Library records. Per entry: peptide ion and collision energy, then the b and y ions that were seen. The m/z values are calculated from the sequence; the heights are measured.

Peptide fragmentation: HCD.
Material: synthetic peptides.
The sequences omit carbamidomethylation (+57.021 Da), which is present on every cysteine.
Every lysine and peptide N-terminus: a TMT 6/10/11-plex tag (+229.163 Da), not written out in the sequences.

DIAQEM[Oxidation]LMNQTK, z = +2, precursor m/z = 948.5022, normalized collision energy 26
345.197	999 b1
458.281	977 b2
786.419	909 b5
529.318	898 b3
376.276	876 y1
719.425	853 y4
850.465	786 y5
657.377	741 b4
477.323	674 y2
1046.539	662 b7
963.549	460 y6
1438.723	438 y10
933.455	382 b6
605.382	370 y3
1110.585	370 y7
1177.579	348 b8
1239.627	348 y8
1367.686	337 y9
1551.807	202 y11
1419.681	191 b10
1520.729	180 b11
1291.622	135 b9
776.407	67 y11++

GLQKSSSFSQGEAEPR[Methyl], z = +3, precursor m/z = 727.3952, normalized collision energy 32
286.187	999 y2
947.999	370 b14++
287.192	210 b1
847.959	150 b12++
754.927	100 b10++
883.478	100 b13++
486.267	90 y4
647.382	90 b8++
690.898	80 b9++
189.135	70 y1
573.848	60 b7++
530.332	50 b6++
672.331	50 y6
887.422	50 y8
400.276	40 b2
443.300	40 b4++
783.438	40 b11++
486.816	30 b5++
528.334	30 b3
826.926	30 y13++
800.390	20 y7
890.955	20 y14++
1121.522	20 y10

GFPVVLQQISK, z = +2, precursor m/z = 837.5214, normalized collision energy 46
287.192	999 b1
434.260	949 b2
630.381	559 b4
463.308	350 y2
729.450	290 b5
376.276	280 y1
531.313	250 b3
576.392	130 y3
842.534	100 b6
704.450	60 y4
832.509	50 y5
945.593	40 y6
970.592	40 b7
473.300	30 y6++
1044.661	10 y7

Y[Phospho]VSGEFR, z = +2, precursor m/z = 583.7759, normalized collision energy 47
175.119	999 y1
322.187	909 y2
473.200	639 b1
572.268	190 b2
716.322	190 b4
659.300	130 b3
845.364	130 b5
595.283	110 y5
508.251	100 y4
694.352	90 y6
451.230	50 y3

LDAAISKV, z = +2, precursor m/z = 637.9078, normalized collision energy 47
458.281	999 b2
600.355	789 b4
529.318	629 b3
562.376	290 y3
343.254	230 b1
713.440	200 b5
475.344	140 y2
817.534	120 y6
675.460	110 y4
800.472	80 b6
746.497	60 y5
932.561	60 y7
579.368	10 b7++

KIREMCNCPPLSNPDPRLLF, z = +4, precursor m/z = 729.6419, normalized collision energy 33
645.408	999 y5
517.605	689 b8+++
775.904	470 b8++
549.956	180 b9+++
429.248	110 y7++
857.488	110 y7
1058.563	110 y9
929.499	100 b11++
695.889	80 b7++
1030.036	80 b13++
620.002	70 b11+++
973.015	70 b12++
166.086	60 y1
582.307	50 b10+++
683.380	50 y12++
824.430	50 b9++
649.012	40 b12+++
760.435	30 y6
971.531	30 y8
1268.700	30 y11
464.262	20 b7+++
1171.647	20 y10
587.428	10 b1

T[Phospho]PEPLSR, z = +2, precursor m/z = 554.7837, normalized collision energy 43
472.288	999 y4
698.383	539 y6
175.119	420 y1
411.184	180 b1
601.330	110 y5
637.280	110 b3
262.151	80 y2
375.235	20 y3
508.237	20 b2

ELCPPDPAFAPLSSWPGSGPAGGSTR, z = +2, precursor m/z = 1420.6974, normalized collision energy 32
941.460	999 b6
632.328	649 b3
1105.037	420 y23++
943.459	310 y11
472.297	210 b2
359.213	170 b1
1513.739	140 y16
1899.935	140 y20
1327.655	90 b10
729.380	60 b4
1129.538	60 y12
1256.618	60 b9
645.331	40 y7
702.353	40 y8
1109.550	40 b8
1303.603	40 y14
1584.776	40 y17
175.119	30 y1
1216.571	30 y13
477.242	20 y5
789.385	20 y9

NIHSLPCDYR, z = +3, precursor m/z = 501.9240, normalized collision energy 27
710.293	999 y5
341.198	883 b4++
338.182	473 y2
355.650	410 y5++
297.682	389 b3++
583.795	305 b8++
457.297	242 b2
397.740	200 b5++
910.409	158 y7
794.472	137 b5
681.388	116 b4
594.356	95 b3
823.377	95 y6
613.240	74 y4
412.192	42 y6++
175.119	32 y1
344.213	32 b1
453.209	21 y3
524.237	21 y8++

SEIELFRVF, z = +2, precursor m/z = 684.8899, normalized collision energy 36
688.371	999 b4
552.816	749 b7++
801.456	679 b5
446.245	330 b2
681.408	290 y5
559.329	220 b3
923.535	220 y7
948.524	190 b6
810.451	120 y6
317.202	110 b1
1052.578	110 y8
602.350	100 b8++
166.086	70 y1
265.155	70 y2
421.256	60 y3
568.324	60 y4